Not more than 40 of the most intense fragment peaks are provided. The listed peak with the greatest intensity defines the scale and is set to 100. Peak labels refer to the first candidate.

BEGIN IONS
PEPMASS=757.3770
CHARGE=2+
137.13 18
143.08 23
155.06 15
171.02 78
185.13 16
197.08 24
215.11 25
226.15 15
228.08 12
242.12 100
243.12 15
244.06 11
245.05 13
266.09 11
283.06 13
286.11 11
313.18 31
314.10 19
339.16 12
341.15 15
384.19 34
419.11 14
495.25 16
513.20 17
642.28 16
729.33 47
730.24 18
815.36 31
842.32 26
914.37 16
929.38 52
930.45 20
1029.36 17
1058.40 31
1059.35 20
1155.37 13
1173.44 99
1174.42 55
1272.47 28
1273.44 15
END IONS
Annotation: b3 = 242.12; y10 = 1173.44; b2 = 171.02; y10 isotope = 1174.42; y8 = 929.38; y6 = 729.33; y3 = 384.19; a4 = 313.18; y9 = 1058.40; y11 = 1272.47; y7 = 842.32; a2 = 143.08; y9 isotope = 1059.35; y8 isotope = 930.45; y1-H2O = 137.13; y6 isotope = 730.24; y4 = 513.20; y5 = 642.28; y4-H2O = 495.25; y11 isotope = 1273.44; y1 = 155.06; b4 = 341.15; y2 = 283.06; y10-H2O = 1155.37; y2-NH3 = 266.09
Candidate peptides: {"LGAVDESLSEETQK[+8.0142]": 0.99}
Mods: a heavy SILAC label on K14; Chemical formula: C56[13C]6H104N14[15N]2O27; Calculated mass: 1512.7399 Da; Precursor mass error: -0.3 ppm; Bonds covered: 12 of 13; Protein match: ERO1-like protein alpha (ERO1A, Q96HE7); Position in protein: 137-150; Species: Homo sapiens; Observed mass: 1512.739 Da; Residues the ladder does not order: L1-G2

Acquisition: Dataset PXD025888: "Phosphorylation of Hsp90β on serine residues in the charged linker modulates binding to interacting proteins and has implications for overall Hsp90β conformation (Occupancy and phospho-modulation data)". Sample organism: Homo sapiens. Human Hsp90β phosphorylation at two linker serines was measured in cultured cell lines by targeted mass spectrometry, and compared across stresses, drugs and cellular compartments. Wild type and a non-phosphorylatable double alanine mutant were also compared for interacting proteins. The experiment used Orbitrap Fusion as its mass spectrometer. MS2 resolution: low (0.5 m/z tolerance).